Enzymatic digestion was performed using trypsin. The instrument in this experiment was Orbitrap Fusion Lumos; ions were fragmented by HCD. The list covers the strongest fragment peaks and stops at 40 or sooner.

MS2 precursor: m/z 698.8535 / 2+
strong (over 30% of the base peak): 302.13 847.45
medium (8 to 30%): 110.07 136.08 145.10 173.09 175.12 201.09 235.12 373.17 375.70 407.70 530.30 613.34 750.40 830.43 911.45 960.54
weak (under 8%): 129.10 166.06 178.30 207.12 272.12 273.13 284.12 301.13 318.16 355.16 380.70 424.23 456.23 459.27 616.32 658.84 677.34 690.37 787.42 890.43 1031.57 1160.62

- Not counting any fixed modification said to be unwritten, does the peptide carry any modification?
  Modified: yes (oxidation on M8).

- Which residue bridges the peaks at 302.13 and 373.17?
  The spacing comes out at 71.04. That corresponds to alanine (A), residue mass 71.04.

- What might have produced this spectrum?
  TAEALPHM[Oxidation]ANLGR, 0.99

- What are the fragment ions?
  110.07 -> imm(H); 145.10 -> a2; 173.09 -> b2; 175.12 -> y1; 272.12 -> int AEA; 284.12 -> b3-H2O; 302.13 -> b3; 355.16 -> b4-H2O; 373.17 -> b4; 375.70 -> y7-CH4SO²⁺; 407.70 -> y7²⁺; 424.23 -> y8-CH4SO²⁺; 456.23 -> y8²⁺; 459.27 -> y4; 530.30 -> y5; 613.34 -> y6-CH4SO; 677.34 -> y6; 750.40 -> y7-CH4SO; 847.45 -> y8-CH4SO; 911.45 -> y8; 960.54 -> y9-CH4SO; 1031.57 -> y10-CH4SO; 1160.62 -> y11-CH4SO

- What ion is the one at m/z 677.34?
  mz=677.34; ion=y6; description=the last 6 residues (MANLGR), charge 1+